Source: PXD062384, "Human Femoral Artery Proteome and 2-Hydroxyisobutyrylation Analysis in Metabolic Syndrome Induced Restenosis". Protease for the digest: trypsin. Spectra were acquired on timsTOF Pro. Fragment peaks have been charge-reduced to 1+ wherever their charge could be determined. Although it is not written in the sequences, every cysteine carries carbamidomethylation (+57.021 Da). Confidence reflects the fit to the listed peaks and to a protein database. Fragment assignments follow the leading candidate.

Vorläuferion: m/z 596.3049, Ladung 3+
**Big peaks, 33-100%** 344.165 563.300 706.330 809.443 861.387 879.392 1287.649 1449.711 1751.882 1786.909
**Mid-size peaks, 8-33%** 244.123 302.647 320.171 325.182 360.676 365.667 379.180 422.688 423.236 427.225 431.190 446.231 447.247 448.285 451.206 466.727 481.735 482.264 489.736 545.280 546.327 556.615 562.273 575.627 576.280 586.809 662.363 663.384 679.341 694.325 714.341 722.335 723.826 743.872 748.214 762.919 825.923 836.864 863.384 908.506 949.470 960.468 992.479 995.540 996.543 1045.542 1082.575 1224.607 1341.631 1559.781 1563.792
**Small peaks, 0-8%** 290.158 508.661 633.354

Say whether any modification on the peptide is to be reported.
No, none.

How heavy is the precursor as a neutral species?
1785.893 Da. Working: subtract the proton mass 1.00728 from the m/z, then multiply by 3.

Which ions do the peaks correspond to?
y4 = 448.285 | y5 = 563.300 | y6 = 662.363 | y7 = 809.443 | y8 = 908.506 | y9 = 995.540 | y10 = 1082.575 | y13 = 1449.711 | b5 2+ = 302.647 | b8 = 879.392 | b9 2+ = 489.736 | b11 = 1224.607 | b3-H2O = 320.171 | b6-H2O 2+ = 344.165 | b8-H2O = 861.387 | b8-H2O 2+ = 431.190 | b9-H2O = 960.468 | precursor = 1786.909 | y9 13C = 996.543

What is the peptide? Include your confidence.
1. HSLHETSSVFVDSLTK (prob. 0.99)

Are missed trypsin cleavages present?
Zero.

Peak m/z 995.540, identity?
Ion y9 is the peak at m/z 995.540: the last 9 residues (SVFVDSLTK), charge 1+.

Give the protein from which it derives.
Filamin-A (FLNA, P21333), residues 2525 to 2540.

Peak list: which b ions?
b5, b8, b9 and b11.